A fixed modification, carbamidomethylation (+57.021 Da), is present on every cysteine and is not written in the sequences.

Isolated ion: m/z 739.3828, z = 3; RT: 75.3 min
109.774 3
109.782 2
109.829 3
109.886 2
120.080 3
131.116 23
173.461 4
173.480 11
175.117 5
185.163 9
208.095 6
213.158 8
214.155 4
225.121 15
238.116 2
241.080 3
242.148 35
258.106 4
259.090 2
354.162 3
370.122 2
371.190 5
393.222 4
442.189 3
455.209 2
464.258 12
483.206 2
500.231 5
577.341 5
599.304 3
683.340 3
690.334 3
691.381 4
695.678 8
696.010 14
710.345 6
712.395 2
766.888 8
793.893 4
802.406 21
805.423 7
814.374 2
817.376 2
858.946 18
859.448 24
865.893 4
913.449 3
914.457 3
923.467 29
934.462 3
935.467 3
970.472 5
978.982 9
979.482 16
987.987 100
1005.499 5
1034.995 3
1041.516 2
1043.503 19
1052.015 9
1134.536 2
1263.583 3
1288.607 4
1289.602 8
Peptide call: LQEEIALREEAENNLAAFR
ID confidence: firm
Formula: C95H154N28O33; Mass error: +1.5 ppm; Bonds covered: 17 of 18; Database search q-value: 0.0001; Measured neutral mass: 2215.127 Da
Fragment ions:
* 120.080 = imm F
* 175.117 = y1+
* 214.155 = a2+
* 225.121 = b2-NH3+
* 241.080 = EE-H2O internal
* 242.148 = b2+
* 258.106 = QE internal
* 259.090 = EE internal
* 354.162 = b3-NH3+
* 371.190 = b3+
* 393.222 = y3+
* 464.258 = y4+
* 483.206 = b4-NH3+
* 500.231 = b4+
* 577.341 = y5+
* 691.381 = y6+
* 710.345 = y12++
* 766.888 = y13++
* 793.893 = y14-NH3++
* 802.406 = y14++
* 805.423 = y7+
* 858.946 = y15++
* 859.448 = y15++ M+1
* 914.457 = y16-H2O++
* 923.467 = y16++
* 934.462 = y8+
* 935.467 = y8+ M+1
* 978.982 = y17-H2O++
* 979.482 = y17-NH3++
* 987.987 = y17++
* 1005.499 = y9+
* 1043.503 = y18-NH3++
* 1052.015 = y18++
* 1134.536 = y10+
* 1263.583 = y11+

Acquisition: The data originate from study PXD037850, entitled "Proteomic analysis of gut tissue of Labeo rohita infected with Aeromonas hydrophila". Organism of origin: Labeo rohita. Sample conditions: material: intestine tissue; treatment: vehicle (PBS injection); time: 48 hours post infection. Digestion protease: trypsin. The instrument was Orbitrap Fusion, and the fragmentation method was HCD.